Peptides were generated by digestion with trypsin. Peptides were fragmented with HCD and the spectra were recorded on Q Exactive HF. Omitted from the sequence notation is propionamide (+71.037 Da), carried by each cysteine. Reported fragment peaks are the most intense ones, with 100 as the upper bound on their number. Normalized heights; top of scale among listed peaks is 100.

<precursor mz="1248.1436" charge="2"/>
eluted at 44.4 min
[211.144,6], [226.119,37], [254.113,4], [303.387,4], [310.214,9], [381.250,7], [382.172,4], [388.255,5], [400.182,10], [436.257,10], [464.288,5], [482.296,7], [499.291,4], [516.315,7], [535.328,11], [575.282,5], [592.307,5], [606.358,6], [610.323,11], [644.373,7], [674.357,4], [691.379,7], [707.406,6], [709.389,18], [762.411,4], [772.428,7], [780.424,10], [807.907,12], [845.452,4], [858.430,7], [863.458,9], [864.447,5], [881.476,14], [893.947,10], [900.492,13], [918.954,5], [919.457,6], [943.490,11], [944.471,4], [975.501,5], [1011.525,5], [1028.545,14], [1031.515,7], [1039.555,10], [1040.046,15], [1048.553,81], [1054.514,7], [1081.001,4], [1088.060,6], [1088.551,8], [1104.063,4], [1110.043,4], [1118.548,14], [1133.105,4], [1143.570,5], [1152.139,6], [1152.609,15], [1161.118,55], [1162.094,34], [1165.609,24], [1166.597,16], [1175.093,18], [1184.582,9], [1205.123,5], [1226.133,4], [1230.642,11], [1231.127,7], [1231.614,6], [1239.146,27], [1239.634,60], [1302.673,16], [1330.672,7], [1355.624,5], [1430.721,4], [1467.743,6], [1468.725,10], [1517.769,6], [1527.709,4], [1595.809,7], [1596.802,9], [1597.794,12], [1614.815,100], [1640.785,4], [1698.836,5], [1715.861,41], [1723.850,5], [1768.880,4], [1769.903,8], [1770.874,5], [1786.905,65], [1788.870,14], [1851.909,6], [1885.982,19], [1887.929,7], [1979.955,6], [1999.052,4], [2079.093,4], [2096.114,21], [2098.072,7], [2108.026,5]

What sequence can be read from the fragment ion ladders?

The precursor m/z of 1248.1436 at charge 2+ translates to a neutral mass of 2494.273 Da.

Beginning at water plus a proton (19.018), read the y ions from the C-terminus:
y(n) 388.255: +369.237 = a stretch that the mass alone does not identify
y(n) 516.315: +128.060 = Q
y(n) 644.373: +128.058 = Q
y(n) 772.428: +128.055 = Q
y(n) 900.492: +128.064 = Q
y(n) 1028.545: +128.053 = Q
y(n) 1165.609: +137.064 = H
y(n) 1302.673: +137.064 = H
y(n) 1430.721: +128.048 = Q
y(n) 1517.769: +87.048 = S
y(n) 1614.815: +97.046 = P
y(n) 1715.861: +101.046 = T
y(n) 1786.905: +71.044 = A
y(n) 1885.982: +99.077 = V
y(n) 1999.052: +113.070 = L/I
y(n) 2096.114: +97.062 = P
From the end of the y ladder to the whole peptide (MH+): 399.17 = a stretch that the mass alone does not identify

b ladder, starting at 1.007 for a proton, read from the N-terminus:
b(n) 400.182: +399.175 = a stretch that the mass alone does not identify
b(n) 610.323: +210.141 = possibly L/I + P (order not shown)
b(n) 709.389: +99.066 = V
b(n) 780.424: +71.035 = A
b(n) 881.476: +101.052 = T
b(n) 1330.672: +449.196 = a stretch that the mass alone does not identify
b(n) 1467.743: +137.071 = H
b(n) 1595.809: +128.066 = Q
b(n) 1723.850: +128.041 = Q
b(n) 1851.909: +128.059 = Q
b(n) 1979.955: +128.046 = Q
b(n) 2108.026: +128.071 = Q
From the final b ion to the full peptide (MH+, water subtracted): 369.24 = a stretch that the mass alone does not identify

So far the sequence reads [399.175 Da]PLVATPSQHHQQQQQ[369.237 Da], with masses in place of the unread parts. Each L may be isoleucine.

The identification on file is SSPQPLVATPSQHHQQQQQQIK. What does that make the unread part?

Gap 399.175 -> SSPQ (399.175)
Gap 369.237 -> QIK (369.238)
Calculated mass 2494.268 Da; observed 2494.273 Da.

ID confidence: 99%
Ion assignments:
ion	m/z
int PL	211.144
int PQ	226.119
b3-H2O	254.113
int PLV	310.214
int PLVA	381.250
b4-H2O	382.172
y3	388.255
b4	400.182
int PQPL	436.257
int PLVAT	482.296
y4-NH3	499.291
y4	516.315
int PQPLV	535.328
b6-H2O	592.307
int PQPLVA	606.358
b6	610.323
y5	644.373
b7-H2O	691.379
b7	709.389
b8-H2O	762.411
y6	772.428
b8	780.424
y13 2+	807.907
y14 2+	858.430
b9-H2O	863.458
b9-NH3	864.447
b9	881.476
y15 2+	893.947
y7	900.492
y16 2+	943.490
y8-NH3	1011.525
y8	1028.545
y18-H2O 2+	1039.555
y18-NH3 2+	1040.046
y18 2+	1048.553
b19 2+	1054.514
y19-NH3 2+	1104.063
b20-NH3 2+	1110.043
b20 2+	1118.548
y20-NH3 2+	1152.609
y20 2+	1161.118
y9	1165.609
b21-NH3 2+	1166.597
b21 2+	1175.093
parent-H2O 2+	1239.146
parent-NH3 2+	1239.634
y10	1302.673
b13	1330.672
y11	1430.721
b14	1467.743
y12	1517.769
b15	1595.809
y13-H2O	1596.802
y13-NH3	1597.794
y13	1614.815
y14-NH3	1698.836
y14	1715.861
b16	1723.850
y15-H2O	1768.880
y15-NH3	1769.903
y15	1786.905
b17	1851.909
y16	1885.982
b18	1979.955
y17	1999.052
y18-NH3	2079.093
y18	2096.114
b19	2108.026